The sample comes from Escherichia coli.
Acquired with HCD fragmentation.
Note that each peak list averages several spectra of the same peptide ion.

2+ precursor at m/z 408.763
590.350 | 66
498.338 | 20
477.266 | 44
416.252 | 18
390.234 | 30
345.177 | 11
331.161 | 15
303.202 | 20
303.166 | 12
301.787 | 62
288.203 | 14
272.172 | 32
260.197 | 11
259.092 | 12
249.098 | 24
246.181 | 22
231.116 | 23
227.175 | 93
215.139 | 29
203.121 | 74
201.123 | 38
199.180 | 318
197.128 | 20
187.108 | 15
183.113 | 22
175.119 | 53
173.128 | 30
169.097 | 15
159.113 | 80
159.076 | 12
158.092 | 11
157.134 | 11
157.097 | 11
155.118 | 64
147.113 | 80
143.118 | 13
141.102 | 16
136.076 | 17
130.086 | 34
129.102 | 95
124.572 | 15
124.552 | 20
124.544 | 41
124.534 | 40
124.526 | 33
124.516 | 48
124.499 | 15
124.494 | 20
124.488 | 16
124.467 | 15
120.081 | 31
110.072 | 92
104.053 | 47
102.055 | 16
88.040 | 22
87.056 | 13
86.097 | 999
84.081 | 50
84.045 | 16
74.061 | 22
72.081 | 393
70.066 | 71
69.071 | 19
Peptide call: LLLSSGVK [99%]
Formula: C37H69N9O11
Theoretical neutral mass: 815.5117 Da
Share of listed intensity explained: 65%
Cleavages seen: 6 of 7
Protein: Glutathione-regulated potassium-efflux system protein KefC (kefC, P03819)
Residues: 417-424
Organism: Escherichia coli
Annotation:
590.350 | 66 [y6]
498.338 | 20 [?]
477.266 | 44 [y5]
416.252 | 18 [?]
390.234 | 30 [y4]
345.177 | 11 [int(LSSG)]
331.161 | 15 [int(SSGV)]
303.202 | 20 [y3]
303.166 | 12 [?]
301.787 | 62 [?]
288.203 | 14 [?]
272.172 | 32 [?]
260.197 | 11 [?]
259.092 | 12 [?]
249.098 | 24 [?]
246.181 | 22 [y2]
231.116 | 23 [?]
227.175 | 93 [b2]
215.139 | 29 [?]
203.121 | 74 [?]
201.123 | 38 [int(LS)]
199.180 | 318 [a2]
197.128 | 20 [?]
187.108 | 15 [y4-17^2]
183.113 | 22 [int(LS-18)]
175.119 | 53 [?]
173.128 | 30 [int(LS-28)]
169.097 | 15 [?]
159.113 | 80 [?]
159.076 | 12 [?]
158.092 | 11 [?]
157.134 | 11 [?]
157.097 | 11 [int(GV)]
155.118 | 64 [?]
147.113 | 80 [y1]
143.118 | 13 [?]
141.102 | 16 [?]
136.076 | 17 [?]
130.086 | 34 [y1-17]
129.102 | 95 [y1-18]
124.572 | 15 [?]
124.552 | 20 [?]
124.544 | 41 [?]
124.534 | 40 [?]
124.526 | 33 [?]
124.516 | 48 [?]
124.499 | 15 [?]
124.494 | 20 [?]
124.488 | 16 [?]
124.467 | 15 [?]
120.081 | 31 [?]
110.072 | 92 [?]
104.053 | 47 [?]
102.055 | 16 [?]
88.040 | 22 [?]
87.056 | 13 [?]
86.097 | 999 [imm. L/I]
84.081 | 50 [imm. K-17]
84.045 | 16 [?]
74.061 | 22 [?]
72.081 | 393 [imm. V]
70.066 | 71 [?]
69.071 | 19 [?]